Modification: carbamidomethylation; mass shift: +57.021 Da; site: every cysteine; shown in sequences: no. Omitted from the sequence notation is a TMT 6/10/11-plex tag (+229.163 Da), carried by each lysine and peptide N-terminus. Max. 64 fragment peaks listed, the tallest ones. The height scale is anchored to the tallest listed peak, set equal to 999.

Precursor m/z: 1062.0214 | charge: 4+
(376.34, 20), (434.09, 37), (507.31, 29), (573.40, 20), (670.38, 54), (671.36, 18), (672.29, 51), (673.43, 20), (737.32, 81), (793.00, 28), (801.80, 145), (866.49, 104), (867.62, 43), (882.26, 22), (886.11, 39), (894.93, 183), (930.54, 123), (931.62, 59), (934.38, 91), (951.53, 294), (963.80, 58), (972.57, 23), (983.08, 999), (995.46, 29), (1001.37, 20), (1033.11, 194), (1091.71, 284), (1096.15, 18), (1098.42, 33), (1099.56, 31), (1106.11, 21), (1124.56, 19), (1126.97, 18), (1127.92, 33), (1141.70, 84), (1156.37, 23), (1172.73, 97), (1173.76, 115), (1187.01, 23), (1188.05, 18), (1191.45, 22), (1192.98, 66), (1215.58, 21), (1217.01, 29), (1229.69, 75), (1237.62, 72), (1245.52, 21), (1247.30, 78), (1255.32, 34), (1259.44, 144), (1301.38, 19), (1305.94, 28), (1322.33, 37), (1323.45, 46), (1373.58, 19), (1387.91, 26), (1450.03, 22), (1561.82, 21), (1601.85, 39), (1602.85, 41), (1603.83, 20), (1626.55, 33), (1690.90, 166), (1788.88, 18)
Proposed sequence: VLMVEEPSMN(deam)LEWLYGCPPPYHTFEEPVYMK, toss-up, 55%
Neutral mass: 4244.056 Da
Peak identities: y_1 376.34, y_2 507.31, b_3 573.40, y_3 670.38, y_3 isotope 671.36, b_4 672.29, b_4 isotope 673.43, b_11^2+ 737.32, b_12^2+ 801.80, y_5 866.49, y_5 isotope 867.62, b_13^2+ 894.93, b_6 930.54, b_6 isotope 931.62, y_13^2+ 934.38, b_14^2+ 951.53, y_6 995.46, b_15^2+ 1033.11, y_7 1124.56, b_17^2+ 1141.70, y_17^2+ 1172.73, b_9 1245.52, y_19^2+ 1322.33, b_12 1602.85, b_12 isotope 1603.83, b_13 1788.88

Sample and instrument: Sample from Homo sapiens. Sample conditions: material: cells (streptavidin-enriched proximity-labeled proteins); genotype: doxycycline-inducible AT1R-APEX overexpression; extract: biotin-streptavidin enrichment; method: TMT multiplexed labeling, Orbitrap. The peptides come from proteins digested with trypsin. Spectra were acquired by CID fragmentation. Expect fragment mass errors of up to 0.5 m/z.